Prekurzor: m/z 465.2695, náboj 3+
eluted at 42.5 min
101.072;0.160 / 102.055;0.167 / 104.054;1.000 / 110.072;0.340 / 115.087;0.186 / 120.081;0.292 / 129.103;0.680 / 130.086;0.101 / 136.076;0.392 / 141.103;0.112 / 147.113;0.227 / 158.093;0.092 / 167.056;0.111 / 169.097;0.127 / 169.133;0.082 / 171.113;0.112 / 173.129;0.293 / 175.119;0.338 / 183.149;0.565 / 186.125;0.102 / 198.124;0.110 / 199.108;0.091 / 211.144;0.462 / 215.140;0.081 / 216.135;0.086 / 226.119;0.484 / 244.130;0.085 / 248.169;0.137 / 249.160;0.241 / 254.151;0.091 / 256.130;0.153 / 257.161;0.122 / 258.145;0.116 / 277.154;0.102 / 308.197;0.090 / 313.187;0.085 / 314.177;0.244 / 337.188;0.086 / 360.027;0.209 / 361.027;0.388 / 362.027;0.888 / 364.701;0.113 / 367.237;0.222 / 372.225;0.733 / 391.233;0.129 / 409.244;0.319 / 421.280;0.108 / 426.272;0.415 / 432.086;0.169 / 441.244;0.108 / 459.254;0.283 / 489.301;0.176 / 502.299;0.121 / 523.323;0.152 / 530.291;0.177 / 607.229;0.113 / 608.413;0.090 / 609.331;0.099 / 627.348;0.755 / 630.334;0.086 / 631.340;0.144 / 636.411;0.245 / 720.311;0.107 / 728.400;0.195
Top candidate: SKPIPIMPASPQK
Probability correct: 0.99
Other possibilities: none close
PTMs: none
Chemical formula: C63H108N16O17S
Theoretical neutral mass: 1392.7799 Da
Mass error: +4.8 ppm
Bond coverage: 10 of 12
Source protein: Dynamin-1-like protein (DNM1L, O00429)
Protein positions: 607-619
Organism: Homo sapiens
Observed mass: 1392.787 Da
Order not fixed by the main ion series: S1-K2, P11-Q12
Matched peaks:
101.072;0.160 imm Q / 102.055;0.167 ? / 104.054;1.000 imm M / 110.072;0.340 ? / 115.087;0.186 ? / 120.081;0.292 ? / 129.103;0.680 y_1-18 / 130.086;0.101 y_1-17 / 136.076;0.392 ? / 141.103;0.112 ? / 147.113;0.227 y_1 / 158.093;0.092 ? / 167.056;0.111 ? / 169.097;0.127 ? / 169.133;0.082 ? / 171.113;0.112 ? / 173.129;0.293 ? / 175.119;0.338 ? / 183.149;0.565 ? / 186.125;0.102 ? / 198.124;0.110 b_2-18 / 199.108;0.091 b_2-17 / 211.144;0.462 ? / 215.140;0.081 ? / 216.135;0.086 b_2 / 226.119;0.484 ? / 244.130;0.085 ? / 248.169;0.137 ? / 249.160;0.241 ? / 254.151;0.091 ? / 256.130;0.153 internal PAS / 257.161;0.122 y_2-18 / 258.145;0.116 y_2-17 / 277.154;0.102 ? / 308.197;0.090 internal PIP / 313.187;0.085 b_3 / 314.177;0.244 y_6^2 / 337.188;0.086 ? / 360.027;0.209 ? / 361.027;0.388 ? / 362.027;0.888 ? / 364.701;0.113 ? / 367.237;0.222 ? / 372.225;0.733 y_3 / 391.233;0.129 ? / 409.244;0.319 b_4-17 / 421.280;0.108 internal PIPI / 426.272;0.415 b_4 / 432.086;0.169 ? / 441.244;0.108 y_4-18 / 459.254;0.283 y_4 / 489.301;0.176 ? / 502.299;0.121 ? / 523.323;0.152 b_5 / 530.291;0.177 y_5 / 607.229;0.113 ? / 608.413;0.090 a_6 / 609.331;0.099 y_6-18 / 627.348;0.755 y_6 / 630.334;0.086 ? / 631.340;0.144 ? / 636.411;0.245 b_6 / 720.311;0.107 ? / 728.400;0.195 ?

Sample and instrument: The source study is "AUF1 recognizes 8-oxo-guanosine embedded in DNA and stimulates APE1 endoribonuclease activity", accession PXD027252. Taxon: Homo sapiens. Protein cleavage by trypsin. Spectra from Q Exactive, fragmentation method HCD.